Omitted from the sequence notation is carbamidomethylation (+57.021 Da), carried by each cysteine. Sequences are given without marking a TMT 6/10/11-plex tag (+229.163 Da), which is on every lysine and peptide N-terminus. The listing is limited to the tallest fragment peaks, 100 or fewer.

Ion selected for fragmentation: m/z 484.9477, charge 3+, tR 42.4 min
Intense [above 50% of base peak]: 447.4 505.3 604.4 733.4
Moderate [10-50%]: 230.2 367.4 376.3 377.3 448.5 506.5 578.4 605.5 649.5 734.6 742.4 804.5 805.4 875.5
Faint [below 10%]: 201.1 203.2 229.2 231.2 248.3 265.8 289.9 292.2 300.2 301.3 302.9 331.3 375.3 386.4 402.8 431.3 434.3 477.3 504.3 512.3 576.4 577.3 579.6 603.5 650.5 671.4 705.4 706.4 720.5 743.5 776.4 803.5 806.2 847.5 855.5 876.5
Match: FGAVEAAMAK - 0.99
Modified residues: only the fixed ones
Error: +0.0 ppm
Matched intensity: 82%
Protein match: Prostaglandin E synthase 2 (Ptges2, Q8BWM0)
Protein positions: 269-278
Fragment annotation: 376.3 [y1] | 447.4 [y2] | 578.4 [y3] | 289.9 [y3 2+] | 649.5 [y4] | 720.5 [y5] | 434.3 [b2] | 505.3 [b3] | 604.4 [b4] | 733.4 [b5] | 367.4 [b5 2+] | 804.5 [b6] | 402.8 [b6 2+] | 875.5 [b7] | 477.3 [a3] | 576.4 [a4] | 448.5 [y2 isotope] | 506.5 [b3 isotope] | 605.5 [b4 isotope] | 650.5 [y4 isotope] | 734.6 [b5 isotope] | 805.4 [b6 isotope] | 876.5 [b7 isotope]

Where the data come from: The biological source of the sample is Mus musculus. The peptides result from digestion with trypsin. The experiment used Orbitrap Eclipse as its mass spectrometer. The fragment scans are low resolution (about ±0.5 m/z).